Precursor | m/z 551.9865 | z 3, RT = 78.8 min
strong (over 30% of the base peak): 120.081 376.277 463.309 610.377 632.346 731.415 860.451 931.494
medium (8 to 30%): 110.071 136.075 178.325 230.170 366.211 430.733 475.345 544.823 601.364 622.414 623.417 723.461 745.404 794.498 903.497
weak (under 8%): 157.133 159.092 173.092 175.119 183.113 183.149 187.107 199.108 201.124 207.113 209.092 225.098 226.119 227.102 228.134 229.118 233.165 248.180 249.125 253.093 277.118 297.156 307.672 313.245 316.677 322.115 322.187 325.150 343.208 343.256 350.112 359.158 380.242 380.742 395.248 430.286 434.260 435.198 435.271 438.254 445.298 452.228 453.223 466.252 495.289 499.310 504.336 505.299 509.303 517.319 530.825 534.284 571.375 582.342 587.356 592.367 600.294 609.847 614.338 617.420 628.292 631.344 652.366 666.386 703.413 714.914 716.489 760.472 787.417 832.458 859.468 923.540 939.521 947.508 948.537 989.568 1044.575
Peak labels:
  632.35 b3
  610.38 y3
  463.31 y2
  860.45 b5
  931.49 b6
  376.28 y1
  731.42 b4
  120.08 immonium F
  230.17 cleaved tag
  723.46 y4
  366.21 b4²⁺
  794.50 y5
  430.73 b5²⁺
  903.50 a6
  307.67 b3-H2O²⁺
  229.12 int. VE
  517.32 b2
  832.46 a5
  1044.58 b7
  445.30 y2-H2O
  499.31 b2-H2O
  592.37 y3-H2O
  466.25 b6²⁺
  316.68 b3²⁺
  923.54 y6
  614.34 b3-H2O
  430.29 b1
  201.12 int. VE-CO
Proposed peptide: [TMT6plex]-K[Lactyl]SDVEAIFSK[TMT6plex]
Estimated confidence: moderate
Neutral mass: 1652.938 Da

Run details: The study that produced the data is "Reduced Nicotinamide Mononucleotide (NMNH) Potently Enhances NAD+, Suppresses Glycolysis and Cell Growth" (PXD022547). Sample origin: Homo sapiens. Sample conditions: material: cultured cells. Proteins were digested with trypsin. The peptide ions were fragmented by HCD; the mass spectrometer was Orbitrap Fusion Lumos.